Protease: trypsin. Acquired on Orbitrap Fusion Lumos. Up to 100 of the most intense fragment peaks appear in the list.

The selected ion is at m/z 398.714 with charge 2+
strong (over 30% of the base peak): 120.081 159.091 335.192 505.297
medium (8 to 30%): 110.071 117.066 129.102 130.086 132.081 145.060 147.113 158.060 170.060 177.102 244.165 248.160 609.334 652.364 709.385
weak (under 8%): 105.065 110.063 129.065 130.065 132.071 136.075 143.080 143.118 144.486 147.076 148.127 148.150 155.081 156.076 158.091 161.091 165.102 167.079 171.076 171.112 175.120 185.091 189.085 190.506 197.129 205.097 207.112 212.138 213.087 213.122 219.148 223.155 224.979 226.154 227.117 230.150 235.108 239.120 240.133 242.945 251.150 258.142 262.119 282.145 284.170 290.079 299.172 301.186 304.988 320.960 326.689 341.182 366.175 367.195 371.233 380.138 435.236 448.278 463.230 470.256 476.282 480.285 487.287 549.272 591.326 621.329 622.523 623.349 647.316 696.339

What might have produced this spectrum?
1) SGFGISTK, 0.99

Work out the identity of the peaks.
147.113 y1; 248.160 y2; 335.192 y3; 448.278 y4; 505.297 y5; 652.364 y6; 326.689 y6++; 709.385 y7; 145.060 b2; 129.102 y1-H2O; 130.086 y1-NH3; 230.150 y2-H2O; 487.287 y5-H2O; 117.066 a2; 143.118 internal GI-CO; 161.091 internal ST-CO; 171.076 internal ST-H2O; 171.112 internal GI; 177.102 internal GF-CO; 189.085 internal ST; 205.097 internal GF; 262.119 internal GFG; 120.081 F immonium

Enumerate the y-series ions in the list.
y1, y2, y3, y4, y5, y6 and y7.